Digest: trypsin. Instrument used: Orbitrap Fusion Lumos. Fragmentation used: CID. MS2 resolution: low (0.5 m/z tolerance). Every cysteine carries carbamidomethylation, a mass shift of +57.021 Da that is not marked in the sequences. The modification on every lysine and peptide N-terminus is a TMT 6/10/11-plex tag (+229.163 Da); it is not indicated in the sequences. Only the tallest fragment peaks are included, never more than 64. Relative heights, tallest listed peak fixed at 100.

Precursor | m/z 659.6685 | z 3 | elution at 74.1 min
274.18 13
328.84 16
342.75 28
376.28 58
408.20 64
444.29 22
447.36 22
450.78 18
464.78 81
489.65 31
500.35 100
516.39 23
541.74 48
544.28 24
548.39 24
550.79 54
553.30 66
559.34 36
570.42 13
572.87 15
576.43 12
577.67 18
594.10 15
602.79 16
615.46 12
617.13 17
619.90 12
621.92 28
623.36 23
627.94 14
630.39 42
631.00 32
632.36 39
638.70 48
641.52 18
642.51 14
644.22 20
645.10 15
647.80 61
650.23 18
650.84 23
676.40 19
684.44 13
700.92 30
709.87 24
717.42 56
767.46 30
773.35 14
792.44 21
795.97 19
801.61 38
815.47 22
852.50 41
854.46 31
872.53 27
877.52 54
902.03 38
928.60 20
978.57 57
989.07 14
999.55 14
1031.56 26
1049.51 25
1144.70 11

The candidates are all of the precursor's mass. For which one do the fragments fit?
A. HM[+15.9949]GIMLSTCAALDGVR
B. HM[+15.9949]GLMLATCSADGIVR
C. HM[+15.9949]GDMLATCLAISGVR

HM[+15.9949]GLMLATCSADGIVR, labeled B. b and y ions that find a matching peak: 16 for A, 25 for B and 4 for C.

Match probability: 95%
Assignments:
274.18 y2
444.29 y4
559.34 y5
630.39 y6
717.42 y7
877.52 y8
978.57 y9
489.65 y9++
1049.51 y10
647.80 y12++
684.44 b4
342.75 b4++
815.47 b5
408.20 b5++
928.60 b6
464.78 b6++
999.55 b7
500.35 b7++
550.79 b8++
631.00 b9++
709.87 b11++
767.46 b12++
795.97 b13++
852.50 b14++
902.03 b15++
1031.56 y10-H2O
516.39 y10-H2O++
553.30 b3-H2O
621.92 b9-H2O++
700.92 b11-H2O++